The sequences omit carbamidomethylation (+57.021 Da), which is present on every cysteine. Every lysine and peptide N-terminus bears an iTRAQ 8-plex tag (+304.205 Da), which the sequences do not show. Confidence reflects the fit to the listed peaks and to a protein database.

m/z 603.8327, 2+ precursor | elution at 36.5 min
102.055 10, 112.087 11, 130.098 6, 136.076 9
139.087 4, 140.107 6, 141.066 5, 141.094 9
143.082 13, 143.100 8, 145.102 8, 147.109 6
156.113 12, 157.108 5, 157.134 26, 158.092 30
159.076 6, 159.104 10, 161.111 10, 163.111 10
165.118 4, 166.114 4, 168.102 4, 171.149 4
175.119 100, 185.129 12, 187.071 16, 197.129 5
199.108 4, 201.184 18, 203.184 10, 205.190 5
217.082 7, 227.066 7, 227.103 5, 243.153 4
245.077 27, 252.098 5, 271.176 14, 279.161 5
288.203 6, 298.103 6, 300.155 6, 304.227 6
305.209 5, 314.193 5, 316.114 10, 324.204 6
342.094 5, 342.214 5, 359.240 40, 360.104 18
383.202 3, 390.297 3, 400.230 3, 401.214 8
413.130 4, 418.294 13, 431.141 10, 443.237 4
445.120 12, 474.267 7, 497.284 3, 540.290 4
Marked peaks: 175.119 y1 +R, 288.203 y2 +L, 359.240 y3 +A, 474.267 y4 +D, 418.294 b1 +I, 157.108 y1-18, 158.092 y1-17, 271.176 y2-17, 342.214 y3-17, 298.103 int. ADE-18, 300.155 int. DAL, 316.114 int. ADE, 342.094 int. DED-18, 360.104 int. DED, 431.141 int. ADED, 102.055 imm. E, 112.087 imm. R-17, 305.209 cleaved tag
Proposed peptide: IADEDALR
Reliability: very strong
Modified residues: only the fixed ones; Formula: C44[13C]7H87N14[15N]O18; Precursor error: -4.2 ppm; Intensity explained: 46%; Bonds covered: 5 of 7; From protein: E3 ubiquitin-protein ligase BRE1B (Rnf40, Q8CJB9); Protein positions: 722-729; Neutral mass: 1205.651 Da; Order not shown by the fragments: A2-E4

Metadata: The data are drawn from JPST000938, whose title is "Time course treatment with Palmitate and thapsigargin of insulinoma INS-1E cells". Taxonomy: Rattus rattus. Proteins digested, iTRAQ 8-plex labelled, pooled, fractionated by liquid chromatography (fractions each run separately), analysed by LC-MS/MS on LTQ Orbitrap Velos. The sample: material: INS-1E insulinoma cells; strain: INS-1E. enzyme=trypsin. Measured on LTQ Orbitrap Velos (HCD).